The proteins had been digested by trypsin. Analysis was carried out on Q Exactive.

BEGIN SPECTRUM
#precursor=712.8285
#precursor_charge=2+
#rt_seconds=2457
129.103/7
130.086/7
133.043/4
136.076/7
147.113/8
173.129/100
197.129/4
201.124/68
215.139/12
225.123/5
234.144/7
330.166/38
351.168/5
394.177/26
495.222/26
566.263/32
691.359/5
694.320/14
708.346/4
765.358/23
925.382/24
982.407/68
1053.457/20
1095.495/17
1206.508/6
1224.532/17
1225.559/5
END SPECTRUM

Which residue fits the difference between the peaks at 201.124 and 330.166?
They sit 129.042 apart, and that matches glutamate (E) (residue mass 129.043).

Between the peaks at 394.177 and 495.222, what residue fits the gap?
Difference 101.045, in line with threonine (T) (residue mass 101.048).

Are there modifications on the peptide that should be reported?
Yes - carbamidomethylation on C6 and carbamidomethylation on C11.

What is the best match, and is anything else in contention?
SIELGC(cam)AQATC(cam)SK (prob. 99%)

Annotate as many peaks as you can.
129.10 is y1-H2O, 130.09 is y1-NH3, 133.04 is C(cam) immonium, 147.11 is y1, 173.13 is a2, 201.12 is b2, 234.14 is y2, 330.17 is b3, 394.18 is y3, 495.22 is y4, 566.26 is y5, 694.32 is y6, 765.36 is y7, 925.38 is y8, 982.41 is y9, 1095.50 is y10, 1224.53 is y11

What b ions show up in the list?
b2 and b3.

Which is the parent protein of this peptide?
SCP domain-containing protein (LOC101257731, A0A3Q7FKT4), residues 146 to 158.

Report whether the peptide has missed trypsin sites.
Zero missed sites.